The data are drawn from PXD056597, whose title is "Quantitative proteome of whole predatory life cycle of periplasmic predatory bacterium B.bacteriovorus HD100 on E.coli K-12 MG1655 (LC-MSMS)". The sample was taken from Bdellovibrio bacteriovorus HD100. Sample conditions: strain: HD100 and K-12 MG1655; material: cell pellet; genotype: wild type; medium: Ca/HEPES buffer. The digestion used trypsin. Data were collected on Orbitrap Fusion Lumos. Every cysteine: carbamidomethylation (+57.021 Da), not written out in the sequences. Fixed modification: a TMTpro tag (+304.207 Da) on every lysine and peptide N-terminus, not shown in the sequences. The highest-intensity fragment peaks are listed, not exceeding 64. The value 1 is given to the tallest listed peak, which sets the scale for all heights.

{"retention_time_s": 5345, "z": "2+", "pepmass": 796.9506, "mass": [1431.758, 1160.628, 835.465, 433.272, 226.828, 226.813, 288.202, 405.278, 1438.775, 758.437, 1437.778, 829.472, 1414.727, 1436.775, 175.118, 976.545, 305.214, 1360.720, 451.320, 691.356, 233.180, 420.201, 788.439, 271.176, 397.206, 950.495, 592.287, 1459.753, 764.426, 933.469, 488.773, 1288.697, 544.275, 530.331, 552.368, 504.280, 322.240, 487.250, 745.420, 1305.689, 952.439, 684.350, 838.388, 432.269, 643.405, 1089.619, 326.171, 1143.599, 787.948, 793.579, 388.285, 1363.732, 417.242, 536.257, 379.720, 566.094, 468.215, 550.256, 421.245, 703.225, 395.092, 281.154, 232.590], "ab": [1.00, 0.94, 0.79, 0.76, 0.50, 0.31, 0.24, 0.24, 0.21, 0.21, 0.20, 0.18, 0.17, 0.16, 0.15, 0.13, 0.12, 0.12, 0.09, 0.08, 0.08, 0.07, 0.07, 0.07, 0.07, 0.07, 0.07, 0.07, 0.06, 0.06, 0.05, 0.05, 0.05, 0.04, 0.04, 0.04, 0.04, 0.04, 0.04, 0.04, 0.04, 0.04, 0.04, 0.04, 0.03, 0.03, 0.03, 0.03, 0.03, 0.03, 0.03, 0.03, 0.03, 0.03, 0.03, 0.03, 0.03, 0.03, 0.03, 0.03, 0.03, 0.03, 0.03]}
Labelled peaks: 175.118 -> y1 +R, 288.202 -> y2 +L, 417.242 -> y3 +E, 504.280 -> y4 +S, 764.426 -> y6 +FL, 835.465 -> y7 +A, 950.495 -> y8 +D, 1160.628 -> y10 +PL, 433.272 -> b1 +Q, 530.331 -> b2 +P, 643.405 -> b3 +L, 758.437 -> b4 +D, 829.472 -> b5 +A, 976.545 -> b6 +F, 1089.619 -> b7 +L, 1305.689 -> b9 +SE, 271.176 -> y2-NH3, 487.250 -> y4-NH3, 933.469 -> y8-NH3, 1143.599 -> y10-NH3, 1288.697 -> b9-NH3, 405.278 -> a1, 787.948 -> precursor-H2O++, 788.439 -> precursor-NH3++, 326.171 -> int(PLD), 397.206 -> int(PLDA), 544.275 -> int(PLDAF), 305.214 -> intact tag
Peptide: QPLDAFLSELR 99%
Modified residues: only the fixed ones
Elemental formula: C66[13C]7H118N16[15N]2O21
Intensity explained: 54%
Cleavages seen: 10 of 10
Protein match: Uncharacterized protein (Bd2429, Q6MKG4)
Protein positions: 566-576
Organism: Bdellovibrio bacteriovorus
Precursor neutral mass: 1591.887 Da
Likely co-fragmented peptide: DGDVM(+15.99)NFLFNV (2+, m/z 795.89): 592.287 -> b3, 691.356 -> b4, 838.388 -> b5, 952.439 -> b6